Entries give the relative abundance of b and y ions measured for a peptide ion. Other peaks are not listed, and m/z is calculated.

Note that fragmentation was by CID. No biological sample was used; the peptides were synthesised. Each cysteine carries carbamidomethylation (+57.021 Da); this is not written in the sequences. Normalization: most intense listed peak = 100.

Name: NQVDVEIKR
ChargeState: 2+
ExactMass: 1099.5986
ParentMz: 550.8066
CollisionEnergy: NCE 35
Product m/z, abundance [%], annotation
926.494, 4, b8+
858.504, 100, y7+
798.399, 4, b7+
759.436, 81, y6+
685.315, 6, b6+
644.409, 38, y5+
556.273, 4, b5+
545.341, 21, y4+
493.785, 11, y8++
457.204, 21, b4+
429.756, 13, y7++
416.298, 21, y3+
342.177, 30, b3+
303.214, 6, y2+
273.174, 23, y4++
243.109, 47, b2+
175.119, 17, y1+

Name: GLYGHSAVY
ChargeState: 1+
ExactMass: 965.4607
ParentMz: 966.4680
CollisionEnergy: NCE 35
Product m/z, abundance [%], annotation
796.362, 6, y7+
785.394, 100, b8+
686.326, 25, b7+
633.299, 4, y6+
615.289, 15, b6+
576.278, 3, y5+
528.257, 9, b5+

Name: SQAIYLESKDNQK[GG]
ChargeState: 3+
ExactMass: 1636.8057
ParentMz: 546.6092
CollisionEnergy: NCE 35
Product m/z, abundance [%], annotation
962.454, 1, y7+
833.411, 3, y6+
805.409, 1, b7+
775.894, 1, y12++
746.379, 4, y5+
711.865, 100, y11++
689.336, 4, b12++
676.366, 36, b6+
625.307, 2, b11++
619.804, 33, y9++
618.284, 4, y4+
568.285, 2, b10++
563.282, 2, b5+
538.273, 7, y8++
510.772, 2, b9++
503.257, 10, y3+
481.731, 4, y7++
417.209, 6, y6++
400.219, 4, b4+
389.214, 2, y2+
373.693, 1, y5++
287.135, 9, b3+
261.156, 6, y1+
216.098, 21, b2+

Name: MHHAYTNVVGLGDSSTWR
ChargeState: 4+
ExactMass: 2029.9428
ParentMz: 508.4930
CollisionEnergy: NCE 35
Product m/z, abundance [%], annotation
808.358, 17, y7+
751.337, 13, y6+
741.843, 9, b14++
698.327, 17, b13++
640.814, 17, b12++
636.310, 13, y5+
612.303, 43, b11++
557.591, 9, b16+++
555.761, 83, b10++
549.278, 17, y4+
527.250, 35, b9++
523.909, 9, b15+++
494.898, 100, b14+++
489.736, 26, y9++
477.716, 52, b8++
465.887, 13, b13+++
462.246, 17, y3+
461.225, 4, y8++
428.182, 52, b7++
408.538, 61, b11+++
404.683, 9, y7++
376.172, 9, y6++
371.160, 9, b6++
361.198, 13, y2+
351.836, 13, b9+++
318.659, 9, y5++

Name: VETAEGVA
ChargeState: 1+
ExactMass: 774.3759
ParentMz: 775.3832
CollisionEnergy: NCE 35
Product m/z, abundance [%], annotation
686.336, 100, b7+
587.267, 10, b6+
547.272, 5, y6+
530.246, 8, b5+
446.225, 2, y5+
375.187, 1, y4+

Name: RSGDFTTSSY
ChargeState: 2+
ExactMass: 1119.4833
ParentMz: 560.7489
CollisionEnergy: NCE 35
Product m/z, abundance [%], annotation
939.417, 100, b9+
852.385, 74, b8+
820.336, 1, y7+
765.353, 59, b7+
705.309, 5, y6+
664.305, 37, b6+
470.212, 17, b9++
457.193, 21, y4+
426.696, 3, b8++
416.189, 21, b4+
383.180, 3, b7++
356.145, 24, y3+
269.113, 50, y2+
182.081, 40, y1+

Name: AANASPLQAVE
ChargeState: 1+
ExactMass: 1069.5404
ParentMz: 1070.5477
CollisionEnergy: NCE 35
Product m/z, abundance [%], annotation
999.511, 2, y10+
928.473, 9, y9+
923.495, 100, b10+
824.426, 39, b9+
814.430, 4, y8+
753.389, 17, b8+
743.393, 12, y7+
656.361, 54, y6+
625.330, 5, b7+
446.225, 1, y4+

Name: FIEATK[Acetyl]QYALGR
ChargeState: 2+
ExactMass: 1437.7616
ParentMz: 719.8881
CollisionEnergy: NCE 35
Product m/z, abundance [%], annotation
1264.657, 16, b11+
1207.636, 100, b10+
1178.616, 72, y10+
1094.552, 62, b9+
1049.574, 99, y9+
1023.515, 47, b8+
978.537, 85, y8+
877.489, 73, y7+
860.451, 39, b7+
732.393, 16, b6+
707.383, 99, y6+
646.354, 9, y11++
632.832, 1, b11++
589.812, 80, y10++
579.325, 86, y5+
562.287, 16, b5+
525.291, 4, y9++
489.772, 8, y8++
461.239, 20, b4+
439.248, 3, y7++
430.729, 5, b7++
416.262, 79, y4+
390.202, 25, b3+
345.224, 64, y3+
261.160, 25, b2+
232.140, 60, y2+

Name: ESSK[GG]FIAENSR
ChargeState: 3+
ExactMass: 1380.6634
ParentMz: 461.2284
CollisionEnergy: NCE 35
Product m/z, abundance [%], annotation
806.404, 2, b6+
693.320, 1, b5+
689.358, 5, y6+
583.302, 5, y9++
576.274, 100, y5+
539.786, 1, y8++
505.237, 47, y4+
503.746, 3, b8++
439.224, 4, b7++
418.717, 13, y7++
403.706, 9, b6++
376.194, 22, y3+
345.182, 13, y6++
288.640, 27, y5++
262.151, 4, y2+
253.122, 3, y4++
175.119, 1, y1+

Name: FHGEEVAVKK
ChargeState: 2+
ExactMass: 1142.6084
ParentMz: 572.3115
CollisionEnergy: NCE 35
Product m/z, abundance [%], annotation
997.510, 9, b9+
869.415, 28, b8+
859.488, 100, y8+
802.467, 7, y7+
770.347, 9, b7+
699.310, 4, b6+
673.424, 7, y6+
600.241, 4, b5+
544.382, 11, y5+
499.259, 13, b9++
498.777, 43, y9++
471.199, 7, b4+
445.313, 4, y4+
374.276, 2, y3+
342.156, 4, b3+
285.135, 63, b2+
275.208, 7, y2+

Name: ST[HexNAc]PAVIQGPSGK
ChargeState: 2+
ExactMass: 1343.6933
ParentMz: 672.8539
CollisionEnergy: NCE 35
Product m/z, abundance [%], annotation
1141.573, 100, b10+
953.541, 14, y10+
785.452, 1, y8+
686.383, 4, y7+
573.299, 2, y6+
477.274, 28, y10++
445.241, 3, y5+
392.166, 3, b2+
204.134, 9, y2+

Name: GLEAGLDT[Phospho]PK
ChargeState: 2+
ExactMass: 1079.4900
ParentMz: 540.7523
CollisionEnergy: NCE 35
Product m/z, abundance [%], annotation
934.392, 4, b9+
910.392, 49, y8+
837.339, 11, b8+
781.349, 83, y7+
710.312, 100, y6+
656.325, 13, b7+
653.291, 22, y5+
512.242, 18, y9++
455.700, 57, y8++
428.214, 19, b5+
425.180, 27, y3+
391.178, 2, y7++
371.193, 37, b4+
355.660, 5, y6++
327.149, 5, y5++
300.155, 20, b3+
244.166, 13, y2+
171.113, 25, b2+

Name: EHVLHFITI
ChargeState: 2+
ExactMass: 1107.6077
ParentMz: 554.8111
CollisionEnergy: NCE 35
Product m/z, abundance [%], annotation
977.520, 9, b8+
876.473, 93, b7+
842.513, 18, y7+
763.389, 16, b6+
743.445, 12, y6+
630.361, 8, y5+
616.320, 11, b5+
493.302, 6, y4+
490.290, 67, y8++
489.264, 100, b8++
479.261, 10, b4+
438.740, 23, b7++
421.760, 2, y7++
382.198, 13, b6++
372.226, 1, y6++
366.177, 10, b3+
346.234, 4, y3+
315.684, 2, y5++
267.109, 8, b2+
233.150, 70, y2+

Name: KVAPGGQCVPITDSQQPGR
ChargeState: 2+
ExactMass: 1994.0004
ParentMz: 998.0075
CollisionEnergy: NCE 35
Product m/z, abundance [%], annotation
1696.807, 14, y16+
1666.822, 8, b16+
1599.754, 2, y15+
1542.733, 3, y14+
1538.763, 2, b15+
1485.711, 2, y13+
1357.653, 9, y12+
1323.673, 27, b13+
1208.646, 2, b12+
1197.622, 10, y11+
1107.598, 5, b11+
1098.554, 100, y10+
933.960, 3, y18++
897.461, 28, b9+
888.417, 15, y8+
884.426, 43, y17++
848.907, 99, y16++
833.914, 4, b16++
800.381, 2, y15++
798.393, 3, b8+
787.369, 6, y7+
771.870, 1, y14++
769.885, 2, b15++
672.342, 46, y6+
638.362, 2, b7+
599.315, 10, y11++
457.252, 2, y4+
329.193, 6, y3+